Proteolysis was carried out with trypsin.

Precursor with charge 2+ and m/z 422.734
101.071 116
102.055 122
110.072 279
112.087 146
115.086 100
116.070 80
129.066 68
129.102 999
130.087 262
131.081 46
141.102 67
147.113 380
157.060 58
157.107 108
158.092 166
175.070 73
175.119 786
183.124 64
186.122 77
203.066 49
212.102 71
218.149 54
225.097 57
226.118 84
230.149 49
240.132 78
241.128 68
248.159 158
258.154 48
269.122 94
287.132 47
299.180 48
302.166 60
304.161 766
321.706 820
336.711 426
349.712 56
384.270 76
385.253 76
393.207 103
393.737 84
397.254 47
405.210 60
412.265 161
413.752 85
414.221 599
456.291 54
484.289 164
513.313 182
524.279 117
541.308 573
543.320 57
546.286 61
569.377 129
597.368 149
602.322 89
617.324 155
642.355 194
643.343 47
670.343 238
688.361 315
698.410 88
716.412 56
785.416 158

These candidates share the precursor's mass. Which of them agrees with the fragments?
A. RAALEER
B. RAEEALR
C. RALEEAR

Selected: A, RAALEER.

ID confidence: firm
Matched peaks:
175.119  y1
304.161  y2
546.286  y4
617.324  y5
688.361  y6
299.180  b3
412.265  b4
541.308  b5
670.343  b6
157.107  y1-H2O
158.092  y1-NH3
287.132  y2-NH3
524.279  b5-NH3
384.270  a4
513.313  a5
642.355  a6
414.221  precursor-NH3²⁺
102.055  E immonium
112.087  R-NH3 immonium